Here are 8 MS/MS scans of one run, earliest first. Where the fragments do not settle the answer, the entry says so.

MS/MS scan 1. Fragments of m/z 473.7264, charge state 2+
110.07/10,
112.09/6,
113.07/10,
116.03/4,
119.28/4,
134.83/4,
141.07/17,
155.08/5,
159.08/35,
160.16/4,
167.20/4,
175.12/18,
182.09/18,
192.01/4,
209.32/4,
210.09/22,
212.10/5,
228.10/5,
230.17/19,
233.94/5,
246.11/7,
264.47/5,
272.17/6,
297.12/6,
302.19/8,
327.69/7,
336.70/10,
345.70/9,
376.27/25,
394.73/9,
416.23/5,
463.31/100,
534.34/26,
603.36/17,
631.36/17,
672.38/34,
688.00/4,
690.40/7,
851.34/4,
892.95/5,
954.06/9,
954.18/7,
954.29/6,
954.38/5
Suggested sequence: none found

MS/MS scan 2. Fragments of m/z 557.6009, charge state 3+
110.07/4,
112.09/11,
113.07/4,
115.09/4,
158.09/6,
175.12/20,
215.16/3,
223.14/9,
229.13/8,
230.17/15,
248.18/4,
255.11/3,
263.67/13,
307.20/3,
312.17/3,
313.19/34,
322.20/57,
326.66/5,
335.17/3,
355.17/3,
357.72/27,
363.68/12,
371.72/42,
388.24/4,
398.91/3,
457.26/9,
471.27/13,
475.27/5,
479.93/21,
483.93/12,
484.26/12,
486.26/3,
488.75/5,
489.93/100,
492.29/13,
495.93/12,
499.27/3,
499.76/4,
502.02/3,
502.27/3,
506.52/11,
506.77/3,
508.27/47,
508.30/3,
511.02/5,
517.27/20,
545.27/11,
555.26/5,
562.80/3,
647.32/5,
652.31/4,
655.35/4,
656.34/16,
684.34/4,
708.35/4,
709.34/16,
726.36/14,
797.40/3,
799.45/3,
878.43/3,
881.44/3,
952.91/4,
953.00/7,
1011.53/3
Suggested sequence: none found

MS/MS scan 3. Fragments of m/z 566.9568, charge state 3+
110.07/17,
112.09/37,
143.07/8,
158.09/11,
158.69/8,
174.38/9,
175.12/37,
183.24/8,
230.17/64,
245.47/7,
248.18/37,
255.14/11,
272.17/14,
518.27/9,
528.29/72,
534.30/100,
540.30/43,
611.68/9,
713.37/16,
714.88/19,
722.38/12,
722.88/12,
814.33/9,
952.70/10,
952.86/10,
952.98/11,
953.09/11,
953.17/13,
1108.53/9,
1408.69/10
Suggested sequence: not identified

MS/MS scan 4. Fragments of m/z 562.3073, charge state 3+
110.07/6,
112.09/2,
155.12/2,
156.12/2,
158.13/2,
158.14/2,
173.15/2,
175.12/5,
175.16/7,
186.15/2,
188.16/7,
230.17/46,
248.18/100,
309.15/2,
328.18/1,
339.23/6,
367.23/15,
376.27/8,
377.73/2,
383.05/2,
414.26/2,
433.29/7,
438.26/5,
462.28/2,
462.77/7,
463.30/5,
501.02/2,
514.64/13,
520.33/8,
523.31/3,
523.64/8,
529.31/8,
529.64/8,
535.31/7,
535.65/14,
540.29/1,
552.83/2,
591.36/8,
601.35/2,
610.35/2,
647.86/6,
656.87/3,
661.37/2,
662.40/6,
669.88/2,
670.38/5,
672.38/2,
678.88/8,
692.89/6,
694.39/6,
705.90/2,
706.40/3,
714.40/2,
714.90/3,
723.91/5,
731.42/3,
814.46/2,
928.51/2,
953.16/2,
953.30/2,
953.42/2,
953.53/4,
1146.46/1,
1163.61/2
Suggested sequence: [+229.1629]-AAVTAAT[+79.9663]GAAASGK[+229.1629] (35%) or [+229.1629]-AAVT[+79.9663]AATGAAASGK[+229.1629] (30%)
The peaks do not settle the modification site.
Fragment annotation (top candidate): whole tag at 230.17, y1 at 376.27, y2 at 433.29, y3 at 520.33, p-H3PO4+++ at 529.64, y4 at 591.36, y5 at 662.40

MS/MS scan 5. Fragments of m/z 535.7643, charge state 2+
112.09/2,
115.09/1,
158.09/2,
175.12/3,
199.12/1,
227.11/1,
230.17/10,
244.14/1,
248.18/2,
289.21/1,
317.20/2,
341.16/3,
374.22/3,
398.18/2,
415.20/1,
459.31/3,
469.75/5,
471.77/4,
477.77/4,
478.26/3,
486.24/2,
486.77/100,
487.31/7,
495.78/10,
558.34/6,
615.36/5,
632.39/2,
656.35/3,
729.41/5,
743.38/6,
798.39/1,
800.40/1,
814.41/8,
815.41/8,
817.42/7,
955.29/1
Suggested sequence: [+229.1629]-SGLAGNS[+79.9663]R (95%)
Fragment annotation: immonium R-NH3 at 112.09, y1-NH3 at 158.09, y1 at 175.12, whole tag at 230.17, y2-H3PO4 at 244.14, a1 at 289.21, b1 at 317.20, b2 at 374.22, y4-H3PO4 at 415.20, a3 at 459.31, y5-H3PO4 at 486.24, p-H3PO4++ at 486.77, b3 at 487.31, b4 at 558.34, b5 at 615.36, y7-H3PO4 at 656.35, b6 at 729.41

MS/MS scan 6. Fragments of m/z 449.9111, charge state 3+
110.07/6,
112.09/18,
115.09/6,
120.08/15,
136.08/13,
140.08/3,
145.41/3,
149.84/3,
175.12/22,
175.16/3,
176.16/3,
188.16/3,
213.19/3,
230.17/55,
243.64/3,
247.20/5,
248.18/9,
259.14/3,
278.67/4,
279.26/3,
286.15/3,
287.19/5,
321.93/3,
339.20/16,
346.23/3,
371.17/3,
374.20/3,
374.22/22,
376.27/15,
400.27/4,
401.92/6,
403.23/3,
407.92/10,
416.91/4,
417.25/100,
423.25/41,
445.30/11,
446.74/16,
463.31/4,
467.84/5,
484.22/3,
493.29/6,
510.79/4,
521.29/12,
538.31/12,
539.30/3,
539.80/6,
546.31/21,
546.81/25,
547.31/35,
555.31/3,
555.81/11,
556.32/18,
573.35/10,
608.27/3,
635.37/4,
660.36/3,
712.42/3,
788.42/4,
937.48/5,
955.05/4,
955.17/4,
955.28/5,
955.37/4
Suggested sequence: [+229.1629]-GSFRQS[+79.9663]K[+229.1629] (90%)
Fragment annotation: immonium R-NH3 at 112.09, immonium F at 120.08, whole tag at 230.17, b1 at 287.19, b4++ at 339.20, a2 at 346.23, b2 at 374.22, y1 at 376.27, b5++ at 403.23, p-H3PO4+++ at 417.25, y2-H3PO4 at 445.30, a3 at 493.29, b3 at 521.29, y3-H3PO4 at 573.35, b4-NH3 at 660.36, b5-NH3 at 788.42

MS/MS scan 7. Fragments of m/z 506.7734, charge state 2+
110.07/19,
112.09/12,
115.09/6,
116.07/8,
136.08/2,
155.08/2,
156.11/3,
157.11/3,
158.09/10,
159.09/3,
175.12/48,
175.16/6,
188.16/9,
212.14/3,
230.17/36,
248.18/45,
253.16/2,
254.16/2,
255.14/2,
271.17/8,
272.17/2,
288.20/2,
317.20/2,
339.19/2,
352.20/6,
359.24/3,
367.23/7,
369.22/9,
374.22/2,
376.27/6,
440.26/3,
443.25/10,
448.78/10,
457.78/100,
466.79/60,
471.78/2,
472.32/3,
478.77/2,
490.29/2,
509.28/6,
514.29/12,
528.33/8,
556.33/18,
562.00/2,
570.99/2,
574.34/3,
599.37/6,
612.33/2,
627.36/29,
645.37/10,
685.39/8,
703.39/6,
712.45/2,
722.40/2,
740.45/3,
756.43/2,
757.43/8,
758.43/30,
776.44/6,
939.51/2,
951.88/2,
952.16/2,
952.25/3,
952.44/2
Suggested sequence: [+229.1629]-SGS[+79.9663]LALR (85%) or [+229.1629]-S[+79.9663]GSLALR (10%)
The peaks do not settle the modification site.
Fragment annotation (top candidate): immonium R-NH3 at 112.09, y1-H2O at 157.11, y1-NH3 at 158.09, y1 at 175.12, whole tag at 230.17, y2-NH3 at 271.17, y2 at 288.20, b1 at 317.20, y3 at 359.24, b2 at 374.22, b3-H3PO4 at 443.25, p-H3PO4++ at 457.78, y4 at 472.32, b4-H3PO4 at 556.33, b5-H3PO4 at 627.36, b6-H3PO4 at 740.45

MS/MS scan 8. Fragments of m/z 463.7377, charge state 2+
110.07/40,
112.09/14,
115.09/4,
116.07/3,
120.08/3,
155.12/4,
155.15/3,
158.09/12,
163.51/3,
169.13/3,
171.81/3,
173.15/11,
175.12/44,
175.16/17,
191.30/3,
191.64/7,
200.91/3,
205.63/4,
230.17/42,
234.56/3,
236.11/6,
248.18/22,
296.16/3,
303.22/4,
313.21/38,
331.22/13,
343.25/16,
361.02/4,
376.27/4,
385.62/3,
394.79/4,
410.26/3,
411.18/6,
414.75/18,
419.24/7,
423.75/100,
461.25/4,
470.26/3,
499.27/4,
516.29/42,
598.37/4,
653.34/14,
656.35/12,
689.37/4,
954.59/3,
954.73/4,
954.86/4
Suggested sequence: no peptide assigned

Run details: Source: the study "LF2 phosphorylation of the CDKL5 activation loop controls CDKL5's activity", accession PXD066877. This one is from Chlamydomonas reinhardtii. Conditions of this sample: method: TMT 6-plex, Q Exactive Plus. The digest was prepared with trypsin. MS/MS fragmentation: HCD.